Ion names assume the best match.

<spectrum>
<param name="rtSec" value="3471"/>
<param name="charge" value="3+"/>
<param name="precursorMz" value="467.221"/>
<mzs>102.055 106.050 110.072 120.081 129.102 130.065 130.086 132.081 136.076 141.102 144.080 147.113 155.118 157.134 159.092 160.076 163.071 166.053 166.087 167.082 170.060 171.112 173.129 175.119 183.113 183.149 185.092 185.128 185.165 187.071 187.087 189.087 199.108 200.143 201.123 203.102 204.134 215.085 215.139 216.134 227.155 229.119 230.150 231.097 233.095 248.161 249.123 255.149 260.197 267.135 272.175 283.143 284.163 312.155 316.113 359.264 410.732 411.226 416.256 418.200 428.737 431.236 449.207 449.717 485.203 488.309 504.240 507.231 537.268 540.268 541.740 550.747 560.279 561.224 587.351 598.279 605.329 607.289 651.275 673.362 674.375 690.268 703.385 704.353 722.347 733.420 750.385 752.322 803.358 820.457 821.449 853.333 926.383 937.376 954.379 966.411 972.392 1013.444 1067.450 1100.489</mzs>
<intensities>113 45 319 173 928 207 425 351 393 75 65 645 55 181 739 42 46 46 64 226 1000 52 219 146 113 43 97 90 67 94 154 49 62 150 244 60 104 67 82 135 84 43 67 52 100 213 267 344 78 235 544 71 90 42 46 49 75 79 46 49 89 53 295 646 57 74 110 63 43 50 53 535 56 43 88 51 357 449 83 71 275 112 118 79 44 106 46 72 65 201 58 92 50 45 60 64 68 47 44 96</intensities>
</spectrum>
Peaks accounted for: 147.113 (y1) | 248.161 (y2) | 411.226 (y3) | 540.268 (y4) | 449.717 (y7^2+) | 507.231 (y8^2+) | 1100.489 (y9) | 550.747 (y9^2+) | 607.289 (y10^2+) | 129.102 (y1-H2O) | 130.086 (y1-NH3) | 230.150 (y2-H2O) | 541.740 (y9-H2O^2+) | 598.279 (y10-H2O^2+) | 272.175 (a2) | 102.055 (imm. E) | 136.076 (imm. Y) | 159.092 (imm. W)
Best hit: WISDSRDEYTK, confident, 99%
Calculated monoisotopic mass: 1398.6416 Da
Matched intensity: 39%
Bond coverage: 8 of 10
Measured neutral mass: 1398.641 Da
Stretches of unproven order: S5-D7

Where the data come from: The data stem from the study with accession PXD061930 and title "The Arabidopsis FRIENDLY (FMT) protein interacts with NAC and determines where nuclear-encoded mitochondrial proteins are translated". Sample origin: Arabidopsis thaliana. Sample details: material: seedlings; time: 8 days growth, 6 h biotin labelling; medium: liquid medium; extract: streptavidin-purified biotinylated proteins, on-bead trypsin digest. The peptides come from proteins digested with trypsin. Measurements were performed with Q Exactive Plus as the instrument.